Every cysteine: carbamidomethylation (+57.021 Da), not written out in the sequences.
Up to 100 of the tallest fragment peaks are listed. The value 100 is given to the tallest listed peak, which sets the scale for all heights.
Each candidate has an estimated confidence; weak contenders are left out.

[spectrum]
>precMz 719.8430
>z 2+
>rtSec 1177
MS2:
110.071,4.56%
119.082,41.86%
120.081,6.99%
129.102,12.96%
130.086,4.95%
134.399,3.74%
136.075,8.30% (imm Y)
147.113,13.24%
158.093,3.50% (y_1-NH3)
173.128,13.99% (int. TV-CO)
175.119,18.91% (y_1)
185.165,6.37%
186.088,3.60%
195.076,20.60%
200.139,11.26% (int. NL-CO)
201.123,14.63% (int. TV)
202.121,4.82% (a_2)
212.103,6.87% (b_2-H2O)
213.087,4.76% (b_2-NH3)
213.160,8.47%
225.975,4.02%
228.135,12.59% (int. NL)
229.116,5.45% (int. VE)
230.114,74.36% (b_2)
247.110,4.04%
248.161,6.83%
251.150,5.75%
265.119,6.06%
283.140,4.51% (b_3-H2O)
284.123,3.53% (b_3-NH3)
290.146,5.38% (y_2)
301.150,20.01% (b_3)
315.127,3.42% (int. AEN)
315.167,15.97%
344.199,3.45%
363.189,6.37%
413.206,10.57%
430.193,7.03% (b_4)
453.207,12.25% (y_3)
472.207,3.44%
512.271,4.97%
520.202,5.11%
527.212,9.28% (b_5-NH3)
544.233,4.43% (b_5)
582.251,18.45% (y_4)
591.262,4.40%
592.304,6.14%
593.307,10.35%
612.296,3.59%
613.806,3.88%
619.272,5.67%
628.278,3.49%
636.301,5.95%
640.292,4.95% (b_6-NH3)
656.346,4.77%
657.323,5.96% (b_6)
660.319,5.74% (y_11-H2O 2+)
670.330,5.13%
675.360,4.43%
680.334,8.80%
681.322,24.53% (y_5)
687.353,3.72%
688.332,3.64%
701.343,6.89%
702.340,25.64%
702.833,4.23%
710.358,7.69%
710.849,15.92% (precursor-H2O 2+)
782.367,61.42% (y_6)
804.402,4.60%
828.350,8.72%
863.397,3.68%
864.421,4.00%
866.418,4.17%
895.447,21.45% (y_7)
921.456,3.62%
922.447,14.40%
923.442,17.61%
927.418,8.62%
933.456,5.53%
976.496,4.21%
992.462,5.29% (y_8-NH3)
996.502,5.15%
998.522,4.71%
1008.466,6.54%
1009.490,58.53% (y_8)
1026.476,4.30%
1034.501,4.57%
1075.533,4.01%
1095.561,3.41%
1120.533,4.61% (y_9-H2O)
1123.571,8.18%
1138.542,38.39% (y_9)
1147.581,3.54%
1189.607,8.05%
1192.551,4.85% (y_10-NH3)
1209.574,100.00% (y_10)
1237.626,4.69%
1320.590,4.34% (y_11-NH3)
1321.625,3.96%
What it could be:
  TQAENLTVEYDR 99%
Calculated mass: 1437.6736 Da | Precursor error: -1.5 ppm | Bond coverage: 10 of 11 | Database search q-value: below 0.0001 | Residues the ladder does not order: T1-Q2

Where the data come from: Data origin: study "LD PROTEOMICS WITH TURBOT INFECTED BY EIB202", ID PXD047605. The material is from Scophthalmus maximus. Proteolysis: trypsin. These are HCD spectra acquired on Q Exactive HF.